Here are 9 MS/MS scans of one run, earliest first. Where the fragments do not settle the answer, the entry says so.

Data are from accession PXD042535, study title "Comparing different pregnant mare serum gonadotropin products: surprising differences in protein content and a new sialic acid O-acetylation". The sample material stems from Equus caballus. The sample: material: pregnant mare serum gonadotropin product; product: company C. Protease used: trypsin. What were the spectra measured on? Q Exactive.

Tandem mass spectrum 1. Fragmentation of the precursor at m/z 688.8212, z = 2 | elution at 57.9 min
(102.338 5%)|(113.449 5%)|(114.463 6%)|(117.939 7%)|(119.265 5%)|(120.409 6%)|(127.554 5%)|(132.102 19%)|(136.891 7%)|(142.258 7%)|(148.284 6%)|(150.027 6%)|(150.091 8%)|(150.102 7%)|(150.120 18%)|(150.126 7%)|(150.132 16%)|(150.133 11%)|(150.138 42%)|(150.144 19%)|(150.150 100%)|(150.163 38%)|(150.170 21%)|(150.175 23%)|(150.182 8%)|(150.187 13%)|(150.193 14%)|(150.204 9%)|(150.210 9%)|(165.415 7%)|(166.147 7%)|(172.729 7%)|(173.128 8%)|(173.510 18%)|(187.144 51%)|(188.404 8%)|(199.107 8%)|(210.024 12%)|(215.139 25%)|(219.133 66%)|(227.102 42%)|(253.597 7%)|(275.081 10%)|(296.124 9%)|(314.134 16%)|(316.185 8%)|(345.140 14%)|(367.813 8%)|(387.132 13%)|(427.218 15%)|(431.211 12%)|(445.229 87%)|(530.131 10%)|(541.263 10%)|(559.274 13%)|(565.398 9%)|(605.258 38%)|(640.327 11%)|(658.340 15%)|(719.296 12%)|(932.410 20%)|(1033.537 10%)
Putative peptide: TITDQVNC(+57.02)PESL
P(correct): 99%
Organism: Equus caballus | Observed mass: 1375.628 Da | Specificity: one end was not made by the enzyme
Peak identities: 132.102 is y1 | 187.144 is a2 | 215.139 is b2 | 219.133 is y2 | 296.124 is PES-H2O internal | 314.134 is PES internal | 316.185 is b3 | 345.140 is TDQ internal | 387.132 is C(+57.02)PE internal | 427.218 is y4-H2O | 431.211 is b4 | 445.229 is y4 | 541.263 is b5-H2O | 559.274 is b5 | 605.258 is y5 | 640.327 is b6-H2O | 658.340 is b6 | 719.296 is y6 | 932.410 is b8

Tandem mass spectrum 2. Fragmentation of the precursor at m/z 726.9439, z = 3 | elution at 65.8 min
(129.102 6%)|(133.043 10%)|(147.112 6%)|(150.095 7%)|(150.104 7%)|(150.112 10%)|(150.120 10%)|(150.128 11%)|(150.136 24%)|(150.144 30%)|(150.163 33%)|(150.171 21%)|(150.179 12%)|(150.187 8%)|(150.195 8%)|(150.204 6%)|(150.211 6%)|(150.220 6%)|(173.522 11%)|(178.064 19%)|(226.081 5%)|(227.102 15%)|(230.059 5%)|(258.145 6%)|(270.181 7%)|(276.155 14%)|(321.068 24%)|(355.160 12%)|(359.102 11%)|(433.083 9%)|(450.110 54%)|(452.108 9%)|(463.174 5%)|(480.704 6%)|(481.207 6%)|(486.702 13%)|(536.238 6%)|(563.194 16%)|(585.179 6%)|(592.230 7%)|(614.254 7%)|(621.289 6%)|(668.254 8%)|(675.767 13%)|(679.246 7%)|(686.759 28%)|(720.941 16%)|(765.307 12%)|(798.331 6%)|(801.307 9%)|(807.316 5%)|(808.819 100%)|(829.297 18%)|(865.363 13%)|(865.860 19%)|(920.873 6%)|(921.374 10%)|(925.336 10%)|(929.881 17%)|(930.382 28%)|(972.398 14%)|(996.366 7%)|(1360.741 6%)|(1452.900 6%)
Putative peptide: C(+57.02)C(+57.02)ELPFPEQAC(+57.02)C(+57.02)AEEEK plus a sodium ion in place of a proton (+21.982 Da), site not determined
P(correct): 90%
Organism: Equus caballus | Observed mass: 2177.810 Da
Peak identities: 129.102 is y1-H2O | 133.043 is a1 | 147.112 is y1 | 258.145 is y2-H2O | 276.155 is y2 | 321.068 is b2 | 450.110 is b3 | 463.174 is y7^2 | 563.194 is b4 | 686.759 is y11^2 | 720.941 is prec-H2O^3 | 765.307 is y6 | 807.316 is b6 | 808.819 is y13^2 | 865.363 is y14^2 | 865.860 is y14^2 isotope | 920.873 is y15-H2O^2 | 921.374 is y15-NH3^2 | 925.336 is y7 | 929.881 is y15^2 | 930.382 is y15^2 isotope | 996.366 is y8

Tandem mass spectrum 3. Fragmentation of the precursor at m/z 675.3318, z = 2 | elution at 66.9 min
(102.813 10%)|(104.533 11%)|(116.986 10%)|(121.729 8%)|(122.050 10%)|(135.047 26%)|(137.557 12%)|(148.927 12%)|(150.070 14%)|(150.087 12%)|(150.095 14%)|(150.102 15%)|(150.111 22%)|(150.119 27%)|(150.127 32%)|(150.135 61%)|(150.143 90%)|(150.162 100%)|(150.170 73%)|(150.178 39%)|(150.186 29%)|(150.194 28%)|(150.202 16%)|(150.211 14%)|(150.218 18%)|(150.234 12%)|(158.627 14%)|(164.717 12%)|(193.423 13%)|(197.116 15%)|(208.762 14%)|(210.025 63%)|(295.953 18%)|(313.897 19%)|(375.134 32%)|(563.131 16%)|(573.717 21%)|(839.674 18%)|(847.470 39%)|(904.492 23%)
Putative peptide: MDQAGPPFPVYK
P(correct): 60%
Observed mass: 1348.649 Da
Peak identities: 375.134 is b3 | 847.470 is y7 | 904.492 is y8

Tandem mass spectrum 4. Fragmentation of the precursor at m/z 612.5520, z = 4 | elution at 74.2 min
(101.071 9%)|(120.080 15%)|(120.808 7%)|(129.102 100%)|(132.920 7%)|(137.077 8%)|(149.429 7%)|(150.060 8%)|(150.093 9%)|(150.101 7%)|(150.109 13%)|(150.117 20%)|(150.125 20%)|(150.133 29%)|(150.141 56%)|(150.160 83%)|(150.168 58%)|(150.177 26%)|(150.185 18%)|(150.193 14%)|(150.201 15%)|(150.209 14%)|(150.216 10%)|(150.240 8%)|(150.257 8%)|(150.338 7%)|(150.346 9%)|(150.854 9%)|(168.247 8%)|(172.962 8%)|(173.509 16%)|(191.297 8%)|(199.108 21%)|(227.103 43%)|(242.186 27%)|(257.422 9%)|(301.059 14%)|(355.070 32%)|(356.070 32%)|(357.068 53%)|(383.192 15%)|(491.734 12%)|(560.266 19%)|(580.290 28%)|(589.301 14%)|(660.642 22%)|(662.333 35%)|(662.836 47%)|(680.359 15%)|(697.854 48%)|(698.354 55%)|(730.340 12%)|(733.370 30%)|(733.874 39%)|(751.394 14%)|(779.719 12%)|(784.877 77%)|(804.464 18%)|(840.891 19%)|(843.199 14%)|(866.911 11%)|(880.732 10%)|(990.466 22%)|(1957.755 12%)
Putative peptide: LKPEPDAQCAAFQEDPDKFLGK
P(correct): 90%
Observed mass: 2446.179 Da
Peak identities: 101.071 is immonium Q | 120.080 is immonium F | 129.102 is y1-H2O | 242.186 is b2 | 491.734 is b9^2 | 580.290 is y10-NH3^2 | 660.642 is y18^3 | 662.333 is y11^2 | 662.836 is y11^2 isotope | 680.359 is b6 | 697.854 is y12^2 | 698.354 is y12^2 isotope | 733.370 is y13^2 | 733.874 is y13^2 isotope | 751.394 is b7 | 784.877 is y14^2 | 804.464 is y7 | 990.466 is y18^2

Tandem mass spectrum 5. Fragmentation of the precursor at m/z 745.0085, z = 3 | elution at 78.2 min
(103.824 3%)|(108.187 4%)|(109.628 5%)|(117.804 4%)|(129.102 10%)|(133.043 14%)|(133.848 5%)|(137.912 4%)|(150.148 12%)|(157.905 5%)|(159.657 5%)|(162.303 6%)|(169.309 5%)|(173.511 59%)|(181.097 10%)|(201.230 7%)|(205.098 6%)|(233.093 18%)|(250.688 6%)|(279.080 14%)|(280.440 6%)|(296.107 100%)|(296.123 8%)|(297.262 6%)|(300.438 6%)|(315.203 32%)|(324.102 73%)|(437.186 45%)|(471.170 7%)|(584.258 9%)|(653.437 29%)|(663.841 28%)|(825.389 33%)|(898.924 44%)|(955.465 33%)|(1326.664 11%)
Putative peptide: C(+57.02)YLFYC(+57.02)PSEEAC(+57.02)PLKPAK
P(correct): 90%
Organism: Equus caballus | Observed mass: 2232.004 Da | Specificity: one end was not made by the enzyme
Peak identities: 129.102 is y1-H2O | 133.043 is a1 | 296.107 is a2 | 315.203 is y3 | 324.102 is b2 | 437.186 is b3 | 471.170 is FYC(+57.02) internal | 584.258 is b4 | 653.437 is y6 | 663.841 is y12^2 | 825.389 is y14^2 | 898.924 is y15^2 | 955.465 is y16^2 | 1326.664 is y12

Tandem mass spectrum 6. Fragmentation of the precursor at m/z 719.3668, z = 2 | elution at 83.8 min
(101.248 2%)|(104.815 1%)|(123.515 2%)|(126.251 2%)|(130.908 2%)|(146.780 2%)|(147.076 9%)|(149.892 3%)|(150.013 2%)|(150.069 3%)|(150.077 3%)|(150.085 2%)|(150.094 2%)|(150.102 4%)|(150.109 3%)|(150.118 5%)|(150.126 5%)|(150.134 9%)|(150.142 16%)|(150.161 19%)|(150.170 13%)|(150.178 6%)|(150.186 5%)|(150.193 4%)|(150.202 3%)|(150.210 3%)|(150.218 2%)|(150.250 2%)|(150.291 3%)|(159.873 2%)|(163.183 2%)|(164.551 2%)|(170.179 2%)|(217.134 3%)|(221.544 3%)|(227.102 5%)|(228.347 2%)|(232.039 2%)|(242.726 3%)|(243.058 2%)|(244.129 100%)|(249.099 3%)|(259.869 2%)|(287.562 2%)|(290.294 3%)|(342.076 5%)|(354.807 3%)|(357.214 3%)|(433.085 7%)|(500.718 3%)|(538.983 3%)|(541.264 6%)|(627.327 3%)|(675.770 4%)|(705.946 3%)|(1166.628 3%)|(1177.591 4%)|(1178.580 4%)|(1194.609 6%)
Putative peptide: QHVVYGPWNLPQ
P(correct): 50%
Observed mass: 1436.719 Da
Peak identities: 147.076 is y1 | 227.102 is y2-NH3 | 244.129 is y2 | 249.099 is b2-NH3 | 357.214 is y3 | 541.264 is b9^2 | 627.327 is b5 | 1177.591 is b10-NH3 | 1194.609 is b10

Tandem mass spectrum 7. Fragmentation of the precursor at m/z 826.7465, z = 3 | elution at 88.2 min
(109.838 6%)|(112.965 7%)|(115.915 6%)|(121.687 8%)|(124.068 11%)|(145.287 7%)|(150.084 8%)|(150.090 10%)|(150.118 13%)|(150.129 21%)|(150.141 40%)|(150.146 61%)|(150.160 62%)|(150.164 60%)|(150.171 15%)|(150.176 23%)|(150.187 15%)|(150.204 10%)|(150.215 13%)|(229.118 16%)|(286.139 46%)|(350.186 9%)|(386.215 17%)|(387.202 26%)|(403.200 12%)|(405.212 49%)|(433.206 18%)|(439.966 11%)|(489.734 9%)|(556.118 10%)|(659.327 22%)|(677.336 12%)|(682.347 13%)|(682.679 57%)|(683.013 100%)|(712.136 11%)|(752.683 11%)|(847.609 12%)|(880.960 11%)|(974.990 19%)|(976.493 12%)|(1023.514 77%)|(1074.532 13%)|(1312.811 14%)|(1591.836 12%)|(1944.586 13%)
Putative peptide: LDGFPPGRPSPN(+0.98)NLDQIC(+57.02)LPNR
P(correct): 35%
Not ruled out: LDGFPPGRPSPNN(+0.98)LDQIC(+57.02)LPNR 25%; LDGFPPGRPSPNNLDQ(+0.98)IC(+57.02)LPNR 5%
Observed mass: 2477.218 Da
Peak identities under the best match: 229.118 is b2 | 286.139 is b3 | 386.215 is y3 | 405.212 is a4 | 433.206 is b4 | 659.327 is y5 | 974.990 is y17^2 | 1023.514 is y18^2

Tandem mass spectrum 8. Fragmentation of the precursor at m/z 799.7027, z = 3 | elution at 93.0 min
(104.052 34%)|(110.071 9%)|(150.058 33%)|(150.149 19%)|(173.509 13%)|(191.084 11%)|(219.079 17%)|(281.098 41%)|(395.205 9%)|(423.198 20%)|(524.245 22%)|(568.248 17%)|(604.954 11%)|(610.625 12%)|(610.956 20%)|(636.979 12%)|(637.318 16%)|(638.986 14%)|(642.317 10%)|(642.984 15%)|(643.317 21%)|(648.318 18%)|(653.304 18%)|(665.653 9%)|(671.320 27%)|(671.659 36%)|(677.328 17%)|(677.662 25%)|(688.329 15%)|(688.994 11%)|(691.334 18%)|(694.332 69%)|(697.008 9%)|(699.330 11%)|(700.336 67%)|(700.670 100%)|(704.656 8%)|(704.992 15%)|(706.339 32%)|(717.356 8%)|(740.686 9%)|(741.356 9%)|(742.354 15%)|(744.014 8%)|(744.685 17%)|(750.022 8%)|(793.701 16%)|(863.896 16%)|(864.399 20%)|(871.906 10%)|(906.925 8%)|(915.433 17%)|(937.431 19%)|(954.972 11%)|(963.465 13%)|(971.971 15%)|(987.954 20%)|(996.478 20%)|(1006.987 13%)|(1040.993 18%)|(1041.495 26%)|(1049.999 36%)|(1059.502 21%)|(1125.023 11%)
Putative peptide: GDIHTFPLDLSNSAHHSLSSMM
P(correct): 90%
Organism: Equus caballus | Observed mass: 2396.086 Da | Specificity: one end was not made by the enzyme
Peak identities: 104.052 is immonium M | 110.071 is immonium H | 150.058 is y1 | 281.098 is y2 | 395.205 is a4 | 423.198 is b4 | 524.245 is b5 | 568.248 is y5 | 653.304 is b6-H2O | 699.330 is b13^2 | 704.656 is y19^3 | 704.992 is y19^3 isotope | 742.354 is y20^3 | 793.701 is prec-H2O^3 | 863.896 is y16^2 | 864.399 is y16^2 isotope | 871.906 is b16^2 | 906.925 is b17-NH3^2 | 915.433 is b17^2 | 937.431 is y17^2 | 963.465 is b18-NH3^2 | 971.971 is b18^2 | 987.954 is y18^2 | 996.478 is b9 | 1049.999 is b20-H2O^2

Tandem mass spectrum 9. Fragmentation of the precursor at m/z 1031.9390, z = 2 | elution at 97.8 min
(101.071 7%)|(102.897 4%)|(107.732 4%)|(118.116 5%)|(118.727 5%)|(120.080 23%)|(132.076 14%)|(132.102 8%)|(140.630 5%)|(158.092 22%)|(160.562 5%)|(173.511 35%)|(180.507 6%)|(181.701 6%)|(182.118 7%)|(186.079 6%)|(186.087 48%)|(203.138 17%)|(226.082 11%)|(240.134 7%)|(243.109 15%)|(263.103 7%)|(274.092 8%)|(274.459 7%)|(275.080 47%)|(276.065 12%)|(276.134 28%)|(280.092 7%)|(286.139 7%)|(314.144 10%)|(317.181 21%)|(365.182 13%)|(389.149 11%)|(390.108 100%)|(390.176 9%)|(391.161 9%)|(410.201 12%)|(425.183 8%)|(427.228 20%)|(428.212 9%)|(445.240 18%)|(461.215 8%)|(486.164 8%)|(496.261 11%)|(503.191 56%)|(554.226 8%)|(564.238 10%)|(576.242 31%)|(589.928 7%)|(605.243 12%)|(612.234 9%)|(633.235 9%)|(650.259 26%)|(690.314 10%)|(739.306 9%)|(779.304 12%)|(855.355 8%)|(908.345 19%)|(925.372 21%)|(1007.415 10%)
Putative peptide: NC(+57.02)DLFEEVGEYDFQNAL
P(correct): 99%
Organism: Equus caballus | Observed mass: 2061.863 Da | Specificity: one end was not made by the enzyme
Peak identities: 101.071 is immonium Q | 120.080 is immonium F | 132.102 is y1 | 158.092 is NA-CO internal | 186.087 is NA internal | 203.138 is y2 | 243.109 is QN internal | 263.103 is DF internal | 275.080 is b2 | 276.065 is C(+57.02)D internal | 276.134 is FQ internal | 286.139 is EVG internal | 314.144 is QNA internal | 317.181 is y3 | 389.149 is C(+57.02)DL internal | 390.108 is b3 | 390.176 is FQN internal | 391.161 is DFQ internal | 427.228 is y4-H2O | 428.212 is y4-NH3 | 445.240 is y4 | 461.215 is FQNA internal | 486.164 is b4-NH3 | 503.191 is b4 | 554.226 is YDFQ internal | 633.235 is b5-NH3 | 650.259 is b5 | 690.314 is y6-NH3 | 779.304 is b6 | 908.345 is b7 | 1007.415 is b8